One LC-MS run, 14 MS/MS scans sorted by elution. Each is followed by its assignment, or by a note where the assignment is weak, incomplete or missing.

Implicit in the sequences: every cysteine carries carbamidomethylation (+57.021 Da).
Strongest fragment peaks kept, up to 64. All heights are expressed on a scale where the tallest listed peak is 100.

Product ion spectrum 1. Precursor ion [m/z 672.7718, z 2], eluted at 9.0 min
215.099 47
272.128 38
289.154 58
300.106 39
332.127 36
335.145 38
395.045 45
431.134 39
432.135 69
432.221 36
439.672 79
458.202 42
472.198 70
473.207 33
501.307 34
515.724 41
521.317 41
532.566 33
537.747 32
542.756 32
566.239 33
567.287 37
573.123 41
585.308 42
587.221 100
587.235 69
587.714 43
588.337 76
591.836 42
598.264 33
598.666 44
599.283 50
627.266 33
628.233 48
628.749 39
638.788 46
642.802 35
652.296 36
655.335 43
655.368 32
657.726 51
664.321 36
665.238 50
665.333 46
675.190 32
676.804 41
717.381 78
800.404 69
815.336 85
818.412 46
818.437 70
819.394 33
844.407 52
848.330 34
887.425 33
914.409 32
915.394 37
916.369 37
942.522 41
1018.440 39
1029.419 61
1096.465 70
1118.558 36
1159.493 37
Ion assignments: 335.145 (y2), 472.198 (y3), 587.235 (y4), 815.336 (y6), 914.409 (y7), 1029.419 (y8), 431.134 (b4)
Suggested sequence: DAEDVDLN(deam)HCR 65%

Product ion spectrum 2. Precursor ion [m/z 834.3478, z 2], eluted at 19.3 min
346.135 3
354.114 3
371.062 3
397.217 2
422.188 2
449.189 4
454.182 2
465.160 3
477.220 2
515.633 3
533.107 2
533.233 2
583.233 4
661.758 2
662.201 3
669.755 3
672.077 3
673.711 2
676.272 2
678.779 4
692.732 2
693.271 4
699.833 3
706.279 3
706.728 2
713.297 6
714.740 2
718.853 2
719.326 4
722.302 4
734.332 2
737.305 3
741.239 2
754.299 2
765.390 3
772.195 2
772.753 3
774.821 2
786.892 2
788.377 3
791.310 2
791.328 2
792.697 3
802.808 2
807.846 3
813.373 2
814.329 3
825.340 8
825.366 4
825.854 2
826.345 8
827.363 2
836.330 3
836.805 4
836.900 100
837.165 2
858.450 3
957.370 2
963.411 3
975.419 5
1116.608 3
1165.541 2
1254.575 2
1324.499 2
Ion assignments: 533.233 (y4), 693.271 (y5), 678.779 (y10++), 722.302 (y11++), 449.189 (b4), 713.297 (b6), 975.419 (b8), 825.340 (prec-H2O++)
Suggested sequence: SHSHTYYVCGWDR 45%

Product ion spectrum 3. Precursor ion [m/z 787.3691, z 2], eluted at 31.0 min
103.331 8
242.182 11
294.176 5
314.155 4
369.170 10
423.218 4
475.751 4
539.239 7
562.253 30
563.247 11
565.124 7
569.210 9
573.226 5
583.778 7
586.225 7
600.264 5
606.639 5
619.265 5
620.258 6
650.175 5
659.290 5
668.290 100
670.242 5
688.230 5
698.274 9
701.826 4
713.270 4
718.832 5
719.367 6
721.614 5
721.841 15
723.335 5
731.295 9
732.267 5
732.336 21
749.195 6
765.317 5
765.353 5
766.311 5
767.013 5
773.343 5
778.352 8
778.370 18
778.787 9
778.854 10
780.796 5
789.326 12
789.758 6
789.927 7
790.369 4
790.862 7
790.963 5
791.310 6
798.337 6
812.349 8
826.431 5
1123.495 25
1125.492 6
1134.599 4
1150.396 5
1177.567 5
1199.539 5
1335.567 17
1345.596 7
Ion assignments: 586.225 (b5), 812.349 (b7-H2O), 778.370 (prec-H2O++), 778.854 (prec-NH3++)
Suggested sequence: HMESTPFWSIKPN 45%

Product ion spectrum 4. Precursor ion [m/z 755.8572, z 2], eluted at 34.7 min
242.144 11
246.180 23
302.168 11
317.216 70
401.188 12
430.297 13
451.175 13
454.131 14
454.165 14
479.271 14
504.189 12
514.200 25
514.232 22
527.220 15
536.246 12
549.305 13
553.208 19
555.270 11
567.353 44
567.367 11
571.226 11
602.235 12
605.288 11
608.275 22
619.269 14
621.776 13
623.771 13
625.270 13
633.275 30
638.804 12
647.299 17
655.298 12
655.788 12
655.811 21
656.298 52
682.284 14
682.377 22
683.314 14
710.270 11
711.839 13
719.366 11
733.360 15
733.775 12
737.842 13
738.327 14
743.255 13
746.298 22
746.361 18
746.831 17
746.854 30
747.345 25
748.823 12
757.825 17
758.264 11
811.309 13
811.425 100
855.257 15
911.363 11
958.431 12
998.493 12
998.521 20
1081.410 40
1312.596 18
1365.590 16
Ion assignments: 246.180 (y2), 317.216 (y3), 430.297 (y4), 567.367 (y5), 682.377 (y6), 811.425 (y7), 605.288 (y10++), 655.811 (y11++), 302.168 (b3), 1081.410 (b9), 633.275 (b11++), 647.299 (y11-NH3++), 682.284 (b6-H2O), 811.309 (b7-H2O), 746.854 (prec-H2O++), 747.345 (prec-NH3++)
Suggested sequence: SLTN(-nh3)DWEDHLAVK 70%

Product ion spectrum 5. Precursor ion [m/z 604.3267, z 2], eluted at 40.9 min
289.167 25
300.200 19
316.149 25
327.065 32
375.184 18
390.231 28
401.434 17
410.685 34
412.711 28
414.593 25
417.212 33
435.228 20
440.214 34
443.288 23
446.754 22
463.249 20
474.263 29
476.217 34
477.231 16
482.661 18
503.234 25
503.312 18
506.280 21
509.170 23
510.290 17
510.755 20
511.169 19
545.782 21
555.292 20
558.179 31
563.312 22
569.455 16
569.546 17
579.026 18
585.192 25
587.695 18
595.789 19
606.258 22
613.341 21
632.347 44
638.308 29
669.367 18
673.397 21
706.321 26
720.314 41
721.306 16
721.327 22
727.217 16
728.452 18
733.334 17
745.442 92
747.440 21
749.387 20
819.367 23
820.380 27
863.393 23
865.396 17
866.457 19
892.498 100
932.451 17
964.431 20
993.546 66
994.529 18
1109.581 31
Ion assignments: 503.312 (y4), 632.347 (y5), 745.442 (y6), 892.498 (y7), 446.754 (y7++), 993.546 (y8), 316.149 (b3), 820.380 (b7), 545.782 (y9-H2O++), 477.231 (int(DTFL))
Suggested sequence: VDTFLEDIKK 98%
Specificity: one end was not made by the enzyme | Residues the ladder does not order: V1-D2, I8-K10

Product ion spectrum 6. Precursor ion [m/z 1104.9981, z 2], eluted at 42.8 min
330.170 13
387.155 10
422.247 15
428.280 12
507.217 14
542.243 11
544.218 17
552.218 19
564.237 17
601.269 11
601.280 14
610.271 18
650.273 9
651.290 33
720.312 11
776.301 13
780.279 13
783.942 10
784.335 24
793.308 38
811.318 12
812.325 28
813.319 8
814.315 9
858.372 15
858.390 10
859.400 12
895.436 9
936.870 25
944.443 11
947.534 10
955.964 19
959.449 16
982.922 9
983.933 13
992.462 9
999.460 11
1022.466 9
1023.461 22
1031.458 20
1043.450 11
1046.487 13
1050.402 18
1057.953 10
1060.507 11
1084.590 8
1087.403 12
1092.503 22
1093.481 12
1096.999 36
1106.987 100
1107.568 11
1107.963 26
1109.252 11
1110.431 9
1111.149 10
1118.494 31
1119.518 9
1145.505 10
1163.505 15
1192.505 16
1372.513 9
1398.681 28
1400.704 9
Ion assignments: 858.390 (y7), 959.449 (y8), 1046.487 (y9), 1398.681 (y13), 1031.458 (y19++), 651.290 (b6), 811.318 (b7), 1092.503 (b10), 1163.505 (b11), 1022.466 (y19-H2O++), 793.308 (b7-H2O), 1145.505 (b11-H2O)
Suggested sequence: FVTTDSCPLAASTCYSSTLK 90%
Specificity: one end was not made by the enzyme | Residues the ladder does not order: V2-S6, P8-A10, C14-K20

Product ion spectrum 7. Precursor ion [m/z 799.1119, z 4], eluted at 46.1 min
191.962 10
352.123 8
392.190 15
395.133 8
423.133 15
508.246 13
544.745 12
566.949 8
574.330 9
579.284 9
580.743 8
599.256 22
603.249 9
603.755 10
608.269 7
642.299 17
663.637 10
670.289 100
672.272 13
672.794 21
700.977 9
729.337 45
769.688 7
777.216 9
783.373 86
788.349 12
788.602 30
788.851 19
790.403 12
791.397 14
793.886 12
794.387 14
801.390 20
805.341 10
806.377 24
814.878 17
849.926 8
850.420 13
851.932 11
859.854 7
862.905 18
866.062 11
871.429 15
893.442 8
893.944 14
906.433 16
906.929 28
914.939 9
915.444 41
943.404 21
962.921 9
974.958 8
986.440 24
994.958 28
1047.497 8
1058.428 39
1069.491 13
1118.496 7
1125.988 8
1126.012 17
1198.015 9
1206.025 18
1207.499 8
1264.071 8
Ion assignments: 574.330 (y5), 790.403 (y7), 608.269 (y10++), 672.794 (y11++), 729.337 (y12++), 814.878 (y13++), 871.429 (y14++), 914.939 (y15++), 994.958 (y16++), 663.637 (y16+++), 1126.012 (y18++), 1206.025 (y19++), 599.256 (b5), 670.289 (b6), 783.373 (b7), 392.190 (b7++), 943.404 (b8), 1058.428 (b9), 603.249 (b10++), 1069.491 (y9-H2O), 806.377 (y13-NH3++), 862.905 (y14-NH3++), 906.433 (y15-NH3++), 986.440 (y16-NH3++), 859.854 (b14-H2O++), 642.299 (a6), 395.133 (int(FCS)), 603.755 (b10++ 13C), 906.929 (y15-NH3++ 13C)
Suggested sequence: HLSTCALCDFCSLK(carb)LEQCHSEASLQR 90%
Residues the ladder does not order: H1-C5, Q17-H19, S20-E21, A22-R26

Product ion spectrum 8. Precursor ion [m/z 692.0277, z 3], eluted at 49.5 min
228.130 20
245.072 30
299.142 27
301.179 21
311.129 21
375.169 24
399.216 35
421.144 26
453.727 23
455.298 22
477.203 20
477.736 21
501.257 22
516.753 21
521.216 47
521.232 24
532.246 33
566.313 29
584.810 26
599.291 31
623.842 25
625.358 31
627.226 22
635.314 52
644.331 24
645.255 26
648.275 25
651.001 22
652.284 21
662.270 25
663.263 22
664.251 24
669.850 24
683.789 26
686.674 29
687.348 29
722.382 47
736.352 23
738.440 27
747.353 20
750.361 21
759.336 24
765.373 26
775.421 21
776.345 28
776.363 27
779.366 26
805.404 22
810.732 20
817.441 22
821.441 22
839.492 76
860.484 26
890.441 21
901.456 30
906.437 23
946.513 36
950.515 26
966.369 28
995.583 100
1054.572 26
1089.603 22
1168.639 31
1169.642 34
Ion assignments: 625.358 (y5), 738.440 (y6), 839.492 (y7), 1054.572 (y9), 584.810 (y10++), 901.456 (y15++), 453.727 (b7++), 950.515 (y8-NH3), 662.270 (b5-H2O), 776.345 (b6-NH3), 906.437 (b15-NH3++), 521.216 (int(DEYL))
Suggested sequence: TK(carb)DEYLINSQTIEHIVK 35%

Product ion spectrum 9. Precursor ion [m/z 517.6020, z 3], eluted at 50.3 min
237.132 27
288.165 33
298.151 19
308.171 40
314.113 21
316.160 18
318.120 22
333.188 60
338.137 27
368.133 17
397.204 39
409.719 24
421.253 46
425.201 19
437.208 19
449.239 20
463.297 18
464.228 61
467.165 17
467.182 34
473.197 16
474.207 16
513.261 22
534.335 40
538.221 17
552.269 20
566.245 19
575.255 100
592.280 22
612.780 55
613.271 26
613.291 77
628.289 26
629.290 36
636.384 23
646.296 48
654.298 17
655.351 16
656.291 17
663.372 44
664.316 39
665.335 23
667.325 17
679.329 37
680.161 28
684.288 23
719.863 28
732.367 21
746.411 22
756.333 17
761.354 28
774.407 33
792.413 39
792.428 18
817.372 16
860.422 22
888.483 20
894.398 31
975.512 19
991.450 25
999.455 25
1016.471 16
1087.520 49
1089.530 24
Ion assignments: -
Suggested sequence: no reliable match

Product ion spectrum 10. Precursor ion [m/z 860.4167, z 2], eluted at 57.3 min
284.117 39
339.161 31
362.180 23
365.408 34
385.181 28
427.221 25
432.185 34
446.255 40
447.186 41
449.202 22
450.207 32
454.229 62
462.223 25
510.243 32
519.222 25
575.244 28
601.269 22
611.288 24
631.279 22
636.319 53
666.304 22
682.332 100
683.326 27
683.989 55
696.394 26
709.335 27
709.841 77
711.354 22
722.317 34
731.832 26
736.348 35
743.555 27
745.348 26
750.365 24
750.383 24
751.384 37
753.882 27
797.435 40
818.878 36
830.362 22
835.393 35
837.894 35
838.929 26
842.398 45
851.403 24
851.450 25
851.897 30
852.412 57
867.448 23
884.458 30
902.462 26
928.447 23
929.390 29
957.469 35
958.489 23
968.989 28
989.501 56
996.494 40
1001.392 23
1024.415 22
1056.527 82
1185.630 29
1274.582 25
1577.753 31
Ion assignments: 446.255 (y4), 696.394 (y6), 797.435 (y7), 957.469 (y8), 1056.527 (y9), 636.319 (y11++), 709.841 (y12++), 449.202 (b4), 1024.415 (b9), 1274.582 (b11), 750.383 (y13-H2O++), 284.117 (b3-H2O), 745.348 (b7-H2O), 722.317 (b13-NH3++), 851.403 (prec-H2O++), 851.897 (prec-NH3++)
Suggested sequence: DSVFSQVCTHLDALK 70%

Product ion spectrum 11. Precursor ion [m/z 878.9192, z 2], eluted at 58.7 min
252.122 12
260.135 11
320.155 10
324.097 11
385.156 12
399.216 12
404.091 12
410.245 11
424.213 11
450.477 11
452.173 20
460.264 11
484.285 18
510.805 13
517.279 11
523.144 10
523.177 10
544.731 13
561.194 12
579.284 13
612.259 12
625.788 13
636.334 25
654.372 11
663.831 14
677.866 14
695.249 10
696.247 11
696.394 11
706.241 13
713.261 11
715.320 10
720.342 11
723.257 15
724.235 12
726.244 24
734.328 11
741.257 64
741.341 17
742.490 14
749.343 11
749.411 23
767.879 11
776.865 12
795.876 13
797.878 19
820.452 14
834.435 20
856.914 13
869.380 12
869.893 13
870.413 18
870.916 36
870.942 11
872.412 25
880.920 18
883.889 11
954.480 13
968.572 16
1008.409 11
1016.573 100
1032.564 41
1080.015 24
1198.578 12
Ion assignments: 636.334 (y6), 749.411 (y7), 820.452 (y8), 460.264 (y9++), 1016.573 (y10), 324.097 (b2), 741.257 (b5), 1008.409 (b8), 723.257 (b5-H2O), 724.235 (b5-NH3), 713.261 (a5), 870.413 (prec-NH3++), 870.916 (prec-NH3++ 13C)
Suggested sequence: YCNTW(ox)PVAISMLASK 40%

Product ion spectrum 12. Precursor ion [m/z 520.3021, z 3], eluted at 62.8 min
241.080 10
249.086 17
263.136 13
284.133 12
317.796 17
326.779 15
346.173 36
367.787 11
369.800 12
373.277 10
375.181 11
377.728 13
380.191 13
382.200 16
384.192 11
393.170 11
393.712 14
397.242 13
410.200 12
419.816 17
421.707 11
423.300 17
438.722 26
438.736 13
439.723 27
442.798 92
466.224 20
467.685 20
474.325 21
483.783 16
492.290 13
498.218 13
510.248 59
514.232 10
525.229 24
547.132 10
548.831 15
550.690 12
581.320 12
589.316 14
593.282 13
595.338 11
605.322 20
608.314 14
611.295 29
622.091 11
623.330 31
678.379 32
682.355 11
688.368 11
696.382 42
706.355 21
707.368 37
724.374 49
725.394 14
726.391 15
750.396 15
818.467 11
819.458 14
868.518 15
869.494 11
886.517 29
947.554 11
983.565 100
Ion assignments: 373.277 (y3), 474.325 (y4), 886.517 (y8), 983.565 (y9), 492.290 (y9++), 548.831 (y10++), 263.136 (b2), 869.494 (y8-NH3)
Suggested sequence: VYVTLPET(-h2o)TVTLLK 15%; or VYVTLPETT(-h2o)VTLLK 15%; or VYVTLPE(-h2o)TTVTLLK 10%

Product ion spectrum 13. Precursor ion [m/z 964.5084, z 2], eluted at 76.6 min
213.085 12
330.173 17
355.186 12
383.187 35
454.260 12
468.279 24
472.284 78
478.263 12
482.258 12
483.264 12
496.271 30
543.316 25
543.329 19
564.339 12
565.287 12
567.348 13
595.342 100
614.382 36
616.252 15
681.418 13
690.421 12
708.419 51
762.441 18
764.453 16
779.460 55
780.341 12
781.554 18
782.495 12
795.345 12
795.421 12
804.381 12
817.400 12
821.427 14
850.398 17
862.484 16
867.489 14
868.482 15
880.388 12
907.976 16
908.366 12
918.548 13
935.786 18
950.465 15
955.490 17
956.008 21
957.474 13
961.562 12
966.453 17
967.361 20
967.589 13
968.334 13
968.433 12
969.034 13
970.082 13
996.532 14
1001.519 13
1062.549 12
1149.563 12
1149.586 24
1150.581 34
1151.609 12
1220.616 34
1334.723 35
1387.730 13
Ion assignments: 472.284 (y4), 543.329 (y5), 1062.549 (y9), 1149.586 (y10), 1220.616 (y11), 907.976 (y17++), 383.187 (b4), 496.271 (b5), 595.342 (b6), 708.419 (b7), 779.460 (b8), 478.263 (b5-H2O), 690.421 (b7-H2O), 762.441 (b8-NH3), 961.562 (b10-H2O), 468.279 (a5), 567.348 (a6), 956.008 (prec-NH3++), 213.085 (int(PN(deam))), 482.258 (int(PN(deam)GLV)), 1150.581 (y10 13C)
Suggested sequence: LPN(deam)GLVIASLENYAPLSR 85%
Residues the ladder does not order: P2-G4, L10-Y13, P15-R18

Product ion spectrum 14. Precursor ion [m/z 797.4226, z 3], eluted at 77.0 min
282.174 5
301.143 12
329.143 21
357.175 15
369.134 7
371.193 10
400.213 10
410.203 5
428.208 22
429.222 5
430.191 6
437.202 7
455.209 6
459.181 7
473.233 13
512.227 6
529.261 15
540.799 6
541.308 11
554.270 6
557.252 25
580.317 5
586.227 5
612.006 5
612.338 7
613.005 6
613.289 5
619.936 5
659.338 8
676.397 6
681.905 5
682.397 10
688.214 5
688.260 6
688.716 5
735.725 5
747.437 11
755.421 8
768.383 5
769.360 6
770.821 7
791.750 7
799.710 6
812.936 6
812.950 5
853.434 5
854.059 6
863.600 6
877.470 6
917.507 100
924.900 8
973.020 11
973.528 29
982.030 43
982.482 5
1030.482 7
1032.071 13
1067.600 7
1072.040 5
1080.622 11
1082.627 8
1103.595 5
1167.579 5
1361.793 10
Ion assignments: 676.397 (y6), 747.437 (y7), 1080.622 (y10), 1361.793 (y13), 917.507 (y17++), 982.030 (y18++), 329.143 (b4), 428.208 (b5), 557.252 (b6), 973.020 (y18-H2O++), 973.528 (y18-NH3++), 410.203 (b5-H2O), 400.213 (a5), 529.261 (a6), 791.750 (prec-NH3+++), 357.175 (int(DAAV)), 455.209 (int(EPID)), 473.233 (int(PIDF))
Suggested sequence: ADAAVEPIDFPIAPVHAVSMVLK 90%
Specificity: one end was not made by the enzyme | Residues the ladder does not order: A1-A4, P7-F10, P11-A13, P14-H16, V18-K23

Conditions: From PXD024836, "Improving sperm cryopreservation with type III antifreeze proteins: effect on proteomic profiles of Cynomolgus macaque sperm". The sample: organism: Macaca fascicularis; material: sperm. Protein cleavage by trypsin. Instrument used: timsTOF Pro.